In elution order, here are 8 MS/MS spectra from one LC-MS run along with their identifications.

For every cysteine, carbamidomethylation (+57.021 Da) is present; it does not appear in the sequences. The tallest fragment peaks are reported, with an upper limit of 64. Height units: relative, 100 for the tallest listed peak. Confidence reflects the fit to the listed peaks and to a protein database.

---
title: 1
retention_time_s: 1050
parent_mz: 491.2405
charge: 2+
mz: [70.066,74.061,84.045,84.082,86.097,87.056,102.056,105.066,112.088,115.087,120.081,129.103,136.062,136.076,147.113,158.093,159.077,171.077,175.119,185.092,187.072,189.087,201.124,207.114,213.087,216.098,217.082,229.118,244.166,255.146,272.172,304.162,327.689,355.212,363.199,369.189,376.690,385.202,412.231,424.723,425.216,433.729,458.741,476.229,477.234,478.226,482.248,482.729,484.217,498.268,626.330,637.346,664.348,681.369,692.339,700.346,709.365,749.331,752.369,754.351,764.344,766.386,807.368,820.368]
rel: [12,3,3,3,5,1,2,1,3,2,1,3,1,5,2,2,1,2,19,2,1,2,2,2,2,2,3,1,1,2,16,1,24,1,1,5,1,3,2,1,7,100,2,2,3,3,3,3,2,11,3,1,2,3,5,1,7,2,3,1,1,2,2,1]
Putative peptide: DPDRPPER [99%]
Intensity explained: 68%; Measured neutral mass: 980.466 Da
Ion assignments:
| m/z | ion |
|---|---|
| 175.12 | y1+ |
| 304.16 | y2+ |
| 498.27 | y4+ |
| 327.69 | y5++ |
| 385.20 | y6++ |
| 433.73 | y7++ |
| 213.09 | b2+ |
| 484.22 | b4+ |
| 807.37 | b7+ |
| 158.09 | y1-NH3+ |
| 637.35 | y5-NH3+ |
| 752.37 | y6-NH3+ |
| 376.69 | y6-NH3++ |
| 424.72 | y7-H2O++ |
| 425.22 | y7-NH3++ |
| 185.09 | a2+ |
| 482.73 | prec-NH3++ |
| 369.19 | int(PDR) |
| 692.34 | int(PDRPPE) |
| 70.07 | immonium P |
| 84.05 | immonium E-H2O |
| 102.06 | immonium E |
| 112.09 | immonium R-NH3 |

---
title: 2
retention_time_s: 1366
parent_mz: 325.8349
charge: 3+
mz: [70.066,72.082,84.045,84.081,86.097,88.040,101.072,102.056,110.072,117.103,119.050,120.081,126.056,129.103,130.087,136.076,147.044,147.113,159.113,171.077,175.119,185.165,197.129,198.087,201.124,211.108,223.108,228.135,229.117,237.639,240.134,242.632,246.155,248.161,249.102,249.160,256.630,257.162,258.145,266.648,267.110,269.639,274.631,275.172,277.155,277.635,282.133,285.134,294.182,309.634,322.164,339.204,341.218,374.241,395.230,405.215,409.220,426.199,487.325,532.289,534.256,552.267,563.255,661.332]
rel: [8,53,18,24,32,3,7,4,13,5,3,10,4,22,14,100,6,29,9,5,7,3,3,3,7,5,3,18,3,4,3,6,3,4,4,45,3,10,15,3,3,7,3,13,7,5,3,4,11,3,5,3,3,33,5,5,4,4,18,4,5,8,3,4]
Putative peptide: QSVEHFTK [98%]
Intensity explained: 34%; From protein: eIF5-mimic protein 2 (Bzw1, Q9CQC6); Measured neutral mass: 974.483 Da
Ion assignments:
| m/z | ion |
|---|---|
| 147.11 | y1+ |
| 248.16 | y2+ |
| 395.23 | y3+ |
| 532.29 | y4+ |
| 266.65 | y4++ |
| 661.33 | y5+ |
| 129.10 | y1-H2O+ |
| 130.09 | y1-NH3+ |
| 322.16 | y5-H2O++ |
| 198.09 | b2-H2O+ |
| 426.20 | b4-H2O+ |
| 563.26 | b5-H2O+ |
| 282.13 | b5-H2O++ |
| 101.07 | a1+ |
| 72.08 | immonium V |
| 84.05 | immonium E-H2O |
| 84.08 | immonium K-NH3 |
| 102.06 | immonium E |
| 110.07 | immonium H |
| 120.08 | immonium F |

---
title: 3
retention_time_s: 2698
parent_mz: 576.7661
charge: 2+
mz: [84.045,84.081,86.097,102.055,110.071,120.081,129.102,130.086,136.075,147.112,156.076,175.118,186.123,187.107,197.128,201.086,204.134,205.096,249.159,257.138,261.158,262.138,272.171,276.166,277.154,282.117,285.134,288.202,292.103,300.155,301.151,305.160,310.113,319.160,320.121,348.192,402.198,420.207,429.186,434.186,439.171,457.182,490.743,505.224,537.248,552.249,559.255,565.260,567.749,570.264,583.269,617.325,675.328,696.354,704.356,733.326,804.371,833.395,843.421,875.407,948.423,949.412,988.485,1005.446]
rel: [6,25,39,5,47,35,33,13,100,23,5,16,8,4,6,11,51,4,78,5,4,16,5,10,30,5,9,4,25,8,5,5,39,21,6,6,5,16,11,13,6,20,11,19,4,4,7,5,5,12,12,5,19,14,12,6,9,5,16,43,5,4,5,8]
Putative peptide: FGDESAEEIR [90%]
Intensity explained: 15%; From protein: Protein odr-4 homolog (Odr4, Q4PJX1); Measured neutral mass: 1151.518 Da
Ion assignments:
| m/z | ion |
|---|---|
| 175.12 | y1+ |
| 288.20 | y2+ |
| 617.33 | y5+ |
| 704.36 | y6+ |
| 833.40 | y7+ |
| 948.42 | y8+ |
| 1005.45 | y9+ |
| 205.10 | b2+ |
| 320.12 | b3+ |
| 84.05 | immonium E-H2O |
| 86.10 | immonium L/I |
| 102.06 | immonium E |
| 120.08 | immonium F |
Likely co-fragmented peptide: YLAEVAAGDDK/2 at m/z 576.28, with y1+ 147.11, y2+ 262.14, b2+ 277.15, b3+ 348.19, y4+ 434.19, y5+ 505.22, y7+ 675.33, y8+ 804.37, y9+ 875.41, y10+ 988.49

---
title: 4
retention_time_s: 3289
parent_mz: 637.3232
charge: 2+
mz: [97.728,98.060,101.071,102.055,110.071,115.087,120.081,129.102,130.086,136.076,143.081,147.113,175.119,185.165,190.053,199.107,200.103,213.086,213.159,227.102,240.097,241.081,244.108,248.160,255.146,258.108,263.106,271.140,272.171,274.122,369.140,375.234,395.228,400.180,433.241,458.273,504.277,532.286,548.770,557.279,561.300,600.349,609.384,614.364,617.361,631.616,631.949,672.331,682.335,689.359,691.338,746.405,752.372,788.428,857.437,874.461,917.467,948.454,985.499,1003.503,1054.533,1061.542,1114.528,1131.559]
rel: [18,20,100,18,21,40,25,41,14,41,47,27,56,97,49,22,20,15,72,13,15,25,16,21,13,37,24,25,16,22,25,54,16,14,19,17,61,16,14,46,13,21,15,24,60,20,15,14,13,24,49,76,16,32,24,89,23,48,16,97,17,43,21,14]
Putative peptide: AAQEQELESLR [99%]
Intensity explained: 42%; From protein: Coiled-coil domain-containing protein 22 (Ccdc22, Q9JIG7); Measured neutral mass: 1272.632 Da
Ion assignments:
| m/z | ion |
|---|---|
| 175.12 | y1+ |
| 375.23 | y3+ |
| 504.28 | y4+ |
| 617.36 | y5+ |
| 746.41 | y6+ |
| 874.46 | y7+ |
| 1003.50 | y8+ |
| 1131.56 | y9+ |
| 143.08 | b2+ |
| 271.14 | b3+ |
| 400.18 | b4+ |
| 857.44 | y7-NH3+ |
| 985.50 | y8-H2O+ |
| 1114.53 | y9-NH3+ |
| 557.28 | y9-H2O++ |
| 115.09 | a2+ |
| 101.07 | immonium Q |
| 102.06 | immonium E |

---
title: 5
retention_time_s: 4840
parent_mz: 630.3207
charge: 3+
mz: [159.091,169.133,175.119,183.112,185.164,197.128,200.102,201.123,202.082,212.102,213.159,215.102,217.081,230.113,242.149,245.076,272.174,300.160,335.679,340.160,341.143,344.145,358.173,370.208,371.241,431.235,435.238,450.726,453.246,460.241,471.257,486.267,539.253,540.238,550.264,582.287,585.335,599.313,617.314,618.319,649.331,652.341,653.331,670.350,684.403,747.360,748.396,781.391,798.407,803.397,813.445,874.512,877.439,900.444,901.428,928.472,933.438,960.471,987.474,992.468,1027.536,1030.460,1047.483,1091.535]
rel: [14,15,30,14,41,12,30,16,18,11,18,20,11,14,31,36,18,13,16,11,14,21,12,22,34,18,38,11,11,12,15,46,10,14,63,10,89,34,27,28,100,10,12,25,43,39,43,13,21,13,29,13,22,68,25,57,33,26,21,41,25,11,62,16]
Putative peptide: LQQTQAQVDEVVDIM(ox)R [99%]
Intensity explained: 53%; From protein: Vesicle-associated membrane protein 2 (Vamp2, P63044); Measured neutral mass: 1887.940 Da
Ion assignments:
| m/z | ion |
|---|---|
| 175.12 | y1+ |
| 435.24 | y3+ |
| 550.26 | y4+ |
| 649.33 | y5+ |
| 748.40 | y6+ |
| 877.44 | y7+ |
| 992.47 | y8+ |
| 1091.54 | y9+ |
| 242.15 | b2+ |
| 370.21 | b3+ |
| 471.26 | b4+ |
| 599.31 | b5+ |
| 670.35 | b6+ |
| 798.41 | b7+ |
| 371.24 | y3-CH4SO+ |
| 486.27 | y4-CH4SO+ |
| 585.34 | y5-CH4SO+ |
| 684.40 | y6-CH4SO+ |
| 813.45 | y7-CH4SO+ |
| 928.47 | y8-CH4SO+ |
| 1027.54 | y9-CH4SO+ |
| 453.25 | b4-H2O+ |
| 582.29 | b5-NH3+ |
| 652.34 | b6-H2O+ |
| 340.16 | int(QQT-H2O) |
| 344.15 | int(VDE) |
| 358.17 | int(QQT) |

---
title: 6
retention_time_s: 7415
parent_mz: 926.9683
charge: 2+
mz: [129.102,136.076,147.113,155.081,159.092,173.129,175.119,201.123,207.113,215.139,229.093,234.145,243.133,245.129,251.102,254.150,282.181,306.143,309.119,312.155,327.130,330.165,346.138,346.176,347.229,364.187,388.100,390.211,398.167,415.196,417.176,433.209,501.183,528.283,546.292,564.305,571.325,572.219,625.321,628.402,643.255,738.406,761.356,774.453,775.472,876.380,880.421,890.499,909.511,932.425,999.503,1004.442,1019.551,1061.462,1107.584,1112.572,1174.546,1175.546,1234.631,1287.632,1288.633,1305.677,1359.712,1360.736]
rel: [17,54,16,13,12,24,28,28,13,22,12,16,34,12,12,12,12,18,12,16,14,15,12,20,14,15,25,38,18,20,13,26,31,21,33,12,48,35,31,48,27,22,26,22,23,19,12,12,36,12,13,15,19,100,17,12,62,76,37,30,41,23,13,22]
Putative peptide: IESFAASQEDFPALLSK [99%]
Intensity explained: 23%; From protein: FHF complex subunit HOOK-interacting protein 1B (Fhip1b, Q3U2I3); Measured neutral mass: 1851.922 Da
Ion assignments:
| m/z | ion |
|---|---|
| 147.11 | y1+ |
| 234.15 | y2+ |
| 347.23 | y3+ |
| 628.40 | y6+ |
| 775.47 | y7+ |
| 890.50 | y8+ |
| 1234.63 | y11+ |
| 1305.68 | y12+ |
| 243.13 | b2+ |
| 330.17 | b3+ |
| 129.10 | y1-H2O+ |
| 1288.63 | y12-NH3+ |
| 312.16 | b3-H2O+ |
| 215.14 | a2+ |
| 282.18 | int(PAL) |
| 306.14 | int(SFA) |

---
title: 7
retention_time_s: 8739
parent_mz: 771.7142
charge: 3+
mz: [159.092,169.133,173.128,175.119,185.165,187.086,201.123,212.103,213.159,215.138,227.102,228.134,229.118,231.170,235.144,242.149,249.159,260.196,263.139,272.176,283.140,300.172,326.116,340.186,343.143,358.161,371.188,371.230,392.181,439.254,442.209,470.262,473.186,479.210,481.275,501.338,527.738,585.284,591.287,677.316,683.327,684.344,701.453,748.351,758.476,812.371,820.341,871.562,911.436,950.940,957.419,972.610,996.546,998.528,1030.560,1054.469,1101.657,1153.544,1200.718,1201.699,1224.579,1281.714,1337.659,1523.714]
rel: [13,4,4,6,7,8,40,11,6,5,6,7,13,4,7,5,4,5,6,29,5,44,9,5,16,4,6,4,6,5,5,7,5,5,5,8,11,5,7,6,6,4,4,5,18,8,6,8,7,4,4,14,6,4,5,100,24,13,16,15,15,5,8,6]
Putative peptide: IWIYDVGELAVPHNDEWTR [99%]
Intensity explained: 41%; From protein: Cytoplasmic dynein 1 intermediate chain 1 (Dync1i1, O88485); Measured neutral mass: 2312.121 Da
Ion assignments:
| m/z | ion |
|---|---|
| 175.12 | y1+ |
| 591.29 | y4+ |
| 957.42 | y7+ |
| 479.21 | y7++ |
| 1054.47 | y8+ |
| 527.74 | y8++ |
| 1153.54 | y9+ |
| 1224.58 | y10+ |
| 1337.66 | y11+ |
| 1523.71 | y13+ |
| 950.94 | y16++ |
| 300.17 | b2+ |
| 272.18 | a2+ |
| 392.18 | int(IYD) |
| 159.09 | immonium W |
Likely co-fragmented peptide: NPMVETLGTVLQLK/2 at m/z 771.93, with b2+ 212.10, y2+ 260.20, b3+ 343.14, b4+ 442.21, y4+ 501.34, y6+ 701.45, y7+ 758.48, y8+ 871.56, y9+ 972.61, y10+ 1101.66, y11+ 1200.72

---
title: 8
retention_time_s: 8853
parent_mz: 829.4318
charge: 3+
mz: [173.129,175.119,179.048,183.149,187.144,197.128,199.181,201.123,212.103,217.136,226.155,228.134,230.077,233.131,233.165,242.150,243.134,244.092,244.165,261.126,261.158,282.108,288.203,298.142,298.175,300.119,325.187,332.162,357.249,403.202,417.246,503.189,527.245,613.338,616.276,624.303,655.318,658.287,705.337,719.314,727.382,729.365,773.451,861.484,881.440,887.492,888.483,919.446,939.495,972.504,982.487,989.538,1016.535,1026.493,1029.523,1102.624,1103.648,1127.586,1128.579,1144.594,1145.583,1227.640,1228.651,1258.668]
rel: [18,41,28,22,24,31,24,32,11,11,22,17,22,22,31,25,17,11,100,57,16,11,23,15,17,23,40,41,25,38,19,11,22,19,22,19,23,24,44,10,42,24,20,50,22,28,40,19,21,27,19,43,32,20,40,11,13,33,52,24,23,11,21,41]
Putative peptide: M(ox)LAAPINPSDINMIQGNYGLLPK [99%]
Intensity explained: 39%; From protein: Enoyl-[acyl-carrier-protein] reductase, mitochondrial (Mecr, Q9DCS3); Measured neutral mass: 2485.274 Da
Ion assignments:
| m/z | ion |
|---|---|
| 244.17 | y2+ |
| 357.25 | y3+ |
| 861.48 | y8+ |
| 989.54 | y9+ |
| 1102.62 | y10+ |
| 261.13 | b2+ |
| 332.16 | b3+ |
| 403.20 | b4+ |
| 613.34 | b6+ |
| 727.38 | b7+ |
| 1026.49 | b10+ |
| 226.16 | y2-H2O+ |
| 197.13 | b2-CH4SO+ |
| 233.13 | a2+ |
| 282.11 | int(PSD-H2O) |
| 300.12 | int(PSD) |
| 325.19 | int(PIN) |
| 527.25 | int(PSDIN) |
| 624.30 | int(PINPSD) |
| 658.29 | int(PSDINM) |

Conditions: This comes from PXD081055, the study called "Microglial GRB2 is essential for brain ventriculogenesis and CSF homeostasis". Derived from Mus musculus. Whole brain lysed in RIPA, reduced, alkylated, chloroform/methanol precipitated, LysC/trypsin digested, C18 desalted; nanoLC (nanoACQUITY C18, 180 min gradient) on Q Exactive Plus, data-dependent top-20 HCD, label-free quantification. Sample details: material: whole brain; genotype: wild type (Grb2 fl/fl control). Proteins were subjected to digestion with trypsin. Measured on Q Exactive Plus (HCD).